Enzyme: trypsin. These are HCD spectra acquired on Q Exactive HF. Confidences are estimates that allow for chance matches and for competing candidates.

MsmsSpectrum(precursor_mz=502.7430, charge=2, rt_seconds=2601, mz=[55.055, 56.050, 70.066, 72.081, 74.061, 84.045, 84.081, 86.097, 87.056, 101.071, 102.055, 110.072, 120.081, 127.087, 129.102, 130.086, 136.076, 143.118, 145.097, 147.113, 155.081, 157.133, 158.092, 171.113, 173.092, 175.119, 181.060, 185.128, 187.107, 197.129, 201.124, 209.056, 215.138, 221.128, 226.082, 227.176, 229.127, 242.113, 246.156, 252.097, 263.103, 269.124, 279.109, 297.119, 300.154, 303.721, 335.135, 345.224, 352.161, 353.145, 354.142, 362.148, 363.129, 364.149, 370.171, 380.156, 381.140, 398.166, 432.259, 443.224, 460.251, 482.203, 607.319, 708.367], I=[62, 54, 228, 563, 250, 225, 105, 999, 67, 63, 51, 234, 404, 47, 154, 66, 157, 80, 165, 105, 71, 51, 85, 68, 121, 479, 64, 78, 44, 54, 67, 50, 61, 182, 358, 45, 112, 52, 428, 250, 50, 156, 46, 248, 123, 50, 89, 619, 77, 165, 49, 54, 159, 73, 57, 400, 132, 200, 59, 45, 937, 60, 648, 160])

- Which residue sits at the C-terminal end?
  Arginine (R)

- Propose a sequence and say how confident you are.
  (-17.03)-QNATFDVAR [very strong, 99%]

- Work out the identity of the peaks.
  175.119 = y_1 | 246.156 = y_2 | 345.224 = y_3 | 460.251 = y_4 | 607.319 = y_5 | 708.367 = y_6 | 226.082 = b_2 | 297.119 = b_3 | 398.166 = b_4 | 158.092 = y_1-NH3 | 229.127 = y_2-NH3 | 443.224 = y_4-NH3 | 209.056 = b_2-NH3 | 279.109 = b_3-H2O | 380.156 = b_4-H2O | 381.140 = b_4-NH3 | 84.045 = a_1 | 269.124 = a_3 | 370.171 = a_4 | 143.118 = int VA-CO | 145.097 = int AT-CO | 155.081 = int AT-H2O | 171.113 = int VA | 173.092 = int AT | 263.103 = int FD | 364.149 = int TFD | 72.081 = immonium V | 74.061 = immonium T | 87.056 = immonium N | 101.071 = immonium Q | 120.081 = immonium F